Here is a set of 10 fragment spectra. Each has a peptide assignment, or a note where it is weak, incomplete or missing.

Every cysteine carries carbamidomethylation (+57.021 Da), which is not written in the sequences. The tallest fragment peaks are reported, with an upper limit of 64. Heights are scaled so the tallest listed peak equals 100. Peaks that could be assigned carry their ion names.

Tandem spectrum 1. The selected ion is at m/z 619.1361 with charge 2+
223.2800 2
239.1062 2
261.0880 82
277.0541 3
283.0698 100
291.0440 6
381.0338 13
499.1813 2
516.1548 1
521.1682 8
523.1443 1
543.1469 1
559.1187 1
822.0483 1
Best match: no reliable match

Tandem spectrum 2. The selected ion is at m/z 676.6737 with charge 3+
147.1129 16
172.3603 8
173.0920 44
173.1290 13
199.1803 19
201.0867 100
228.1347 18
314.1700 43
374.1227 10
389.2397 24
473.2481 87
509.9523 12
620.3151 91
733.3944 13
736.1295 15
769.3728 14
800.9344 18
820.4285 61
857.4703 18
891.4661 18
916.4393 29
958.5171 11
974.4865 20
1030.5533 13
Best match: no peptide assigned

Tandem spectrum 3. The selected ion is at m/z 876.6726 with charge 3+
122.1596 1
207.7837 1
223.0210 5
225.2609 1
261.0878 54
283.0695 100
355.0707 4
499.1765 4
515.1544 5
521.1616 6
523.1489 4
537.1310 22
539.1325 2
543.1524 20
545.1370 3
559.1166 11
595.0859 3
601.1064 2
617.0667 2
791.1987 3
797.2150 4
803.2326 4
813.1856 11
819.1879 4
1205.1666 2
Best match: no peptide assigned

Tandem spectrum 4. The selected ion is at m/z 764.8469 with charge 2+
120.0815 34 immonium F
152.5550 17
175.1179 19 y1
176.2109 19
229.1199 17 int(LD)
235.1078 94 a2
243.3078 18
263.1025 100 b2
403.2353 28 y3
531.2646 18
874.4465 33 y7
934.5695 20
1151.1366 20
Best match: DFMFNGWLDEVR
Assignment confidence: fair

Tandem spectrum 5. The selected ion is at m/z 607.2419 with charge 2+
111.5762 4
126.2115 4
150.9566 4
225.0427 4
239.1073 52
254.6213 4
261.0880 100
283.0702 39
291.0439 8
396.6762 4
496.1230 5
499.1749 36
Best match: no peptide assigned

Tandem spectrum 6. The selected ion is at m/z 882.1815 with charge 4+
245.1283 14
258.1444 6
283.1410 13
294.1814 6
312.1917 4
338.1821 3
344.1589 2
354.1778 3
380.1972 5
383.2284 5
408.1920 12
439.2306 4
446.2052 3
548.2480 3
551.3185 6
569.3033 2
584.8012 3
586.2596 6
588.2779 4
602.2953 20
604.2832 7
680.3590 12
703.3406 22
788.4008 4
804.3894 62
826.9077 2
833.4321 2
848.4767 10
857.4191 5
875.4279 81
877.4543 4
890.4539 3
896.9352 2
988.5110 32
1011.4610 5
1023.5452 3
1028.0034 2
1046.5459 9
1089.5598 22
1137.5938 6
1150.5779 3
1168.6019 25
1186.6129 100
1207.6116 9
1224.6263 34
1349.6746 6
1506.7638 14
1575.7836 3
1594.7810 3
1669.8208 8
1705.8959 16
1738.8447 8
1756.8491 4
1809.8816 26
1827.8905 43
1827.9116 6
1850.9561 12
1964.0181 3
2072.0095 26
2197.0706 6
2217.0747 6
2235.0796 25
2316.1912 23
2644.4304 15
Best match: not identified

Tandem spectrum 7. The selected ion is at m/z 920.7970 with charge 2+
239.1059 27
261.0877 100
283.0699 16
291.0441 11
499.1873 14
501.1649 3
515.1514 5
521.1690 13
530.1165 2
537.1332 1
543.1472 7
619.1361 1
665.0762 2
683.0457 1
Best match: no confident match

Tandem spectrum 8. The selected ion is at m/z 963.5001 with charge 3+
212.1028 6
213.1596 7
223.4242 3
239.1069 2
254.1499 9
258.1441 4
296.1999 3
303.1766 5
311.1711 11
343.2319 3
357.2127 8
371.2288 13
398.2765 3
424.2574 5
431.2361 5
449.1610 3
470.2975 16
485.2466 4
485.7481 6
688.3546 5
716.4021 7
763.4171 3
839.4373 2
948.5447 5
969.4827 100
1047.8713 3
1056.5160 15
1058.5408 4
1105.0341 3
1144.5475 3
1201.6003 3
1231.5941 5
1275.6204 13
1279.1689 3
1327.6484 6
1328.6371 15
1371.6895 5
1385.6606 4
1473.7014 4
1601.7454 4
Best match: unassigned

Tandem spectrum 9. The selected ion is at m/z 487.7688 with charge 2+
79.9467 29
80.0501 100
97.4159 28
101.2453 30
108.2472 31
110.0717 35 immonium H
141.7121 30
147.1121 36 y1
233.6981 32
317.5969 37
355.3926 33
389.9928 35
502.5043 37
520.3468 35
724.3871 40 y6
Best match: IHDYSVLK
Assignment confidence: tentative

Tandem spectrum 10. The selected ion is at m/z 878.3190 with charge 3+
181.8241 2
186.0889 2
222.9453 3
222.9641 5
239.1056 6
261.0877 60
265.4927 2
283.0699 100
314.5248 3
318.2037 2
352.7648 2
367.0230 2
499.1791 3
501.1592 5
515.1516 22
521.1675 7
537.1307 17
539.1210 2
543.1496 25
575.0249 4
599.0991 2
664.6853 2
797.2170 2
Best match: unknown

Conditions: Sampled organism(s): Nitrososphaera viennensis EN76. Digestion was done with trypsin. Data acquired on Q Exactive Plus. Fragments with a clear isotope pattern were recalculated as singly charged ions.